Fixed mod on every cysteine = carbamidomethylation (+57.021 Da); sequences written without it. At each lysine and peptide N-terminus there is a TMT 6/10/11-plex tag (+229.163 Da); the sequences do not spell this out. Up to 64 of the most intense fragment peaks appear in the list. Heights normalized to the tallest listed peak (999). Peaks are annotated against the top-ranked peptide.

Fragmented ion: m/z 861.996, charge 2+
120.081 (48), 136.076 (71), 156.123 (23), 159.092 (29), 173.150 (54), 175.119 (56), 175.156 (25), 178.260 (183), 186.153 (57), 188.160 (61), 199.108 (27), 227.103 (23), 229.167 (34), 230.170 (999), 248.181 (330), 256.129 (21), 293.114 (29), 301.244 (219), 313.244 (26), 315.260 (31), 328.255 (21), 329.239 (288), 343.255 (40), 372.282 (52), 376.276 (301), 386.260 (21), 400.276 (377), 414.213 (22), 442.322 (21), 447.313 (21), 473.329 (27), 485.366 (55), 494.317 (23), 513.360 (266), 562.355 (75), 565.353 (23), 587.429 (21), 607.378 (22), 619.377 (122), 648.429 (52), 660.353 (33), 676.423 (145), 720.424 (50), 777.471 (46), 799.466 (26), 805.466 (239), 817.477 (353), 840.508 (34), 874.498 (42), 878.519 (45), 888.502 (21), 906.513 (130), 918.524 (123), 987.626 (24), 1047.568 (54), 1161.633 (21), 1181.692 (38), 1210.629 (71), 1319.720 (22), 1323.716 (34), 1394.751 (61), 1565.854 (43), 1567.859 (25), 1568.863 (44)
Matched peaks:
  136.076 imm. Y
  159.092 imm. W
  199.108 internal TP
  230.170 cleaved tag
  256.129 internal PTG
  293.114 internal YE
  301.244 a1
  329.239 b1
  372.282 a2
  376.276 y1
  400.276 b2
  485.366 a3
  513.360 b3
  562.355 y2
  619.377 y3
  648.429 a4
  676.423 b4
  720.424 y4
  777.471 a5
  799.466 y5-H2O
  805.466 b5
  817.477 y5
  878.519 a6
  888.502 b6-H2O
  906.513 b6
  918.524 y6
  1047.568 y7
  1161.633 b9
  1210.629 y8
  1323.716 y9
  1394.751 y10
Peptide: VALYETPTGWK
Conf.: 99%
Runners-up: -
Modifications: only the fixed ones
Monoisotopic mass: 1721.9758 Da
Bonds covered: 10 of 10
Residues the ladder does not order: none

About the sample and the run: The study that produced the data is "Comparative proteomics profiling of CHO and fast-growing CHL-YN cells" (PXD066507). The origin of the sample is Cricetulus griseus. Experimental condition: tmt channels: CHO-K1-IgG cells, CHL-YN-IgG cells, lung tissue (triplicates); fraction: 24. Digested with trypsin. The instrument was Orbitrap Fusion Lumos, and the fragmentation method was HCD.